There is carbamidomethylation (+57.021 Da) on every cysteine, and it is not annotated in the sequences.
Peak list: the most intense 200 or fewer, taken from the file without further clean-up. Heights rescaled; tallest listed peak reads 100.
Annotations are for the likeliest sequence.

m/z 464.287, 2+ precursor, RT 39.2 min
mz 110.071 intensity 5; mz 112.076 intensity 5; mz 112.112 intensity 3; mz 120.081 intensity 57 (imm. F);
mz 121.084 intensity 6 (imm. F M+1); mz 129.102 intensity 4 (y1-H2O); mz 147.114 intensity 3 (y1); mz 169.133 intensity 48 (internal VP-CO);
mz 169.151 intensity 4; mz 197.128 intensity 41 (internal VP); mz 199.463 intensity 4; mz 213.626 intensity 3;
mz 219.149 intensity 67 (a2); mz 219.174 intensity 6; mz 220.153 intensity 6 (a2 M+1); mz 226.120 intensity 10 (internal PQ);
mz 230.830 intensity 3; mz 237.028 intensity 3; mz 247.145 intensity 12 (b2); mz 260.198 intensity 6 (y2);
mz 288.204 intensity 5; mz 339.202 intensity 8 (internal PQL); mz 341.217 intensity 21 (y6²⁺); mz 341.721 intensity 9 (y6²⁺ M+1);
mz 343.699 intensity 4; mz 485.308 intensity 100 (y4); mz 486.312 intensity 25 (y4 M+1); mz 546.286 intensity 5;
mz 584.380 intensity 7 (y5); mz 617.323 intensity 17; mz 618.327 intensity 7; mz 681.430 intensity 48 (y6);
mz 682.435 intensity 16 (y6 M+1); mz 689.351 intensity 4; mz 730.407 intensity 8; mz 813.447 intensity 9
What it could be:
#1 FVPVPQLK | firm
PTMs: none; Chemical formula: C46H74N10O10; Bonds covered: 5 of 7; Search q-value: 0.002; Protein's organism: Homo sapiens; Cleavage: one end was not made by the enzyme

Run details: The sample was obtained from Homo sapiens. The study asks how the deubiquitinase JOSD2 promotes non-small cell lung cancer growth, and it identifies LKB1 as a substrate whose kinase activity JOSD2 suppresses. The sample: material: cell lysate affinity pull-down. The protein sample was treated with trypsin for digestion. Instrument: Q Exactive Plus; fragmentation: HCD.